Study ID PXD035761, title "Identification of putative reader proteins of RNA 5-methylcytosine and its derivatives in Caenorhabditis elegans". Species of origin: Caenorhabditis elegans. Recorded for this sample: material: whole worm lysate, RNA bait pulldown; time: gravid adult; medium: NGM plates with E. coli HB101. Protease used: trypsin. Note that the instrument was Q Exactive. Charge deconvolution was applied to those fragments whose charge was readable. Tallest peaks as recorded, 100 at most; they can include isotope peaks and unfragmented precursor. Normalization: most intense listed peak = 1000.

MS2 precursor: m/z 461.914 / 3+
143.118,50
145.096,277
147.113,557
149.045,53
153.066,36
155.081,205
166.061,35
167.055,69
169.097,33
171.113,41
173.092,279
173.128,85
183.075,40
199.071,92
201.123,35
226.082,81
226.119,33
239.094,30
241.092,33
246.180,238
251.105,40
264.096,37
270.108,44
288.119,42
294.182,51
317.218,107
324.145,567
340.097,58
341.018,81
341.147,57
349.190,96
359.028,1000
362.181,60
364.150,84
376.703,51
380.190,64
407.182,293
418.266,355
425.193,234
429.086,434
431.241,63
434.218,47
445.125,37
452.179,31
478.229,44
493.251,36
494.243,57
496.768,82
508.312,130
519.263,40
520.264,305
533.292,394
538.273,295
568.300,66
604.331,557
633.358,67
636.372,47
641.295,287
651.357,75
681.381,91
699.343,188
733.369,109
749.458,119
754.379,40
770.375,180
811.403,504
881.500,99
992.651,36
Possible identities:
1) WHTLIEAN[+0.9840]TAVK, 99%
Modifications: deamidation on N8; Protein: Small ribosomal subunit protein eS1 (rps-3A, P48154); Species: Caenorhabditis elegans; Observed mass: 1382.720 Da; Order taken from the database: W1-H2
Peak identities: y1 (147.113); y2 (246.180); y3 (317.218); y4 (418.266); y5 (533.292); y6 (604.331); y7 (733.369); b2 (324.145); b3 (425.193); b4 (538.273); b5 (651.357); y4-NH3^2 (201.123); b3-H2O (407.182); b4-H2O (520.264); int(AV-CO) (143.118); int(TA-CO) (145.096); int(TA-H2O) (155.081); int(AV) (171.113); int(TA) (173.092); int(AN[+0.9840]T-H2O) (270.108); int(AN[+0.9840]T) (288.119)